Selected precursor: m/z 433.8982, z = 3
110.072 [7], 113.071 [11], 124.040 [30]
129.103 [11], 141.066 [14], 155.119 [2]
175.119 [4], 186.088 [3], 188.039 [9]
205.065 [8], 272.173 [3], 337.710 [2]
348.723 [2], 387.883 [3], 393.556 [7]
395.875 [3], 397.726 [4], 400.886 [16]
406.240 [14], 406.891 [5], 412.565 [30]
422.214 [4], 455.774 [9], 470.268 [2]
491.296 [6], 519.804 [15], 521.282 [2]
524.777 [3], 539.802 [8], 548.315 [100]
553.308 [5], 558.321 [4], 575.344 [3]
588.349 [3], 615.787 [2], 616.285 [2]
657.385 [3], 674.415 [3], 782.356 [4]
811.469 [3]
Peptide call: GM[Oxidation]GGAVHVFRPR (confidence 0.99)
Calculated monoisotopic mass: 1298.6666 Da | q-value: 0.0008 | Termini: one end was not made by the enzyme | Order not shown by the fragments: G1-M2, F9-R10
Ions assigned: y1 (175.119), y2 (272.173), y4 (575.344), y5 (674.415), y5²⁺ (337.710), y6 (811.469), y6²⁺ (406.240), y7²⁺ (455.774), y8²⁺ (491.296), y9²⁺ (519.804), y10²⁺ (548.315), b2 (205.065), y4-NH3 (558.321), y5-NH3 (657.385), y6-NH3²⁺ (397.726), y10-NH3²⁺ (539.802), b2-CH4SO (141.066), prec-CH4SO³⁺ (412.565), internal-GGA (186.088), Imm-H (110.072)

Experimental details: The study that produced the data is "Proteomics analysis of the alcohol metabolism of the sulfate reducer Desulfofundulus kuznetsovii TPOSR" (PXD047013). Species of origin: Desulfofundulus sp. TPOSR. Cleavage enzyme: trypsin. Acquired on Orbitrap Exploris 480 with HCD.